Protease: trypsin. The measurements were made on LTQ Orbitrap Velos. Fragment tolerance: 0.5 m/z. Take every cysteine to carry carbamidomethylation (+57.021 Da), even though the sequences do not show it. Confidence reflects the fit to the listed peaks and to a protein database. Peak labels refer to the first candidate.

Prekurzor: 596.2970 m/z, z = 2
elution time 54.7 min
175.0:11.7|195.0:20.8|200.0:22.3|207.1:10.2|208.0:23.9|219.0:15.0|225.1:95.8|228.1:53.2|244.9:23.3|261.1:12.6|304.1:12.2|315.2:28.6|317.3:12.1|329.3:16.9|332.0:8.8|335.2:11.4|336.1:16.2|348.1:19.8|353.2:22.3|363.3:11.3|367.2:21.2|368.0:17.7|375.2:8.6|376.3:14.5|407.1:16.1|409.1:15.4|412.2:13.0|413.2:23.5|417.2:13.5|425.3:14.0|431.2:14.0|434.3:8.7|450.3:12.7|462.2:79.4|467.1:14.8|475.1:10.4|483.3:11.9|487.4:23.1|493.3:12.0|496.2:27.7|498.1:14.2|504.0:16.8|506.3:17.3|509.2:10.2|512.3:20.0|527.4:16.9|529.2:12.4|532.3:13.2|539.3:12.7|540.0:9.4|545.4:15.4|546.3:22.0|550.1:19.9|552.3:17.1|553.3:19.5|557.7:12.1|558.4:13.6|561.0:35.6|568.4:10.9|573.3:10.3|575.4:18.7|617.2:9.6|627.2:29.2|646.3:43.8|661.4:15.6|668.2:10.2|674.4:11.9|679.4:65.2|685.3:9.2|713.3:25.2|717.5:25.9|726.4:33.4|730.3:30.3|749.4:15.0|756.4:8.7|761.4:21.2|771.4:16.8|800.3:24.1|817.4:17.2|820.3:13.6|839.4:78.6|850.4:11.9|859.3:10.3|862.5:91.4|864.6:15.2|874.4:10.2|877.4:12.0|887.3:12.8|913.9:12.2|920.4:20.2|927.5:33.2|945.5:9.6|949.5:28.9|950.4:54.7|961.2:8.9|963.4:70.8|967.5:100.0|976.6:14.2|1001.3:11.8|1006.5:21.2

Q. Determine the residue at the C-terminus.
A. R (arginine).

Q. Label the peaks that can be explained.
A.
* 462.2 = y4
* 646.3 = y6
* 561.0 = y10++
* 730.3 = b7
* 717.5 = y7
* 800.3 = b8-NH3
* 1006.5 = y9
* 575.4 = y5
* 817.4 = b8
* 877.4 = y8
* 175.0 = y1
* 475.1 = b4
* 617.2 = b6
* 375.2 = y3

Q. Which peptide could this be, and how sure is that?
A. ANECAAISVTR
P(correct): 99%

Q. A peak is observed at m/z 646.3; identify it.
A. The ion at m/z 646.3 is y6, corresponding to the last 6 residues (AISVTR), charge 1+.

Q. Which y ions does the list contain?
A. y1, y3, y4, y5, y6, y7, y8, y9 and y10.

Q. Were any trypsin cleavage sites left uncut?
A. Zero missed sites.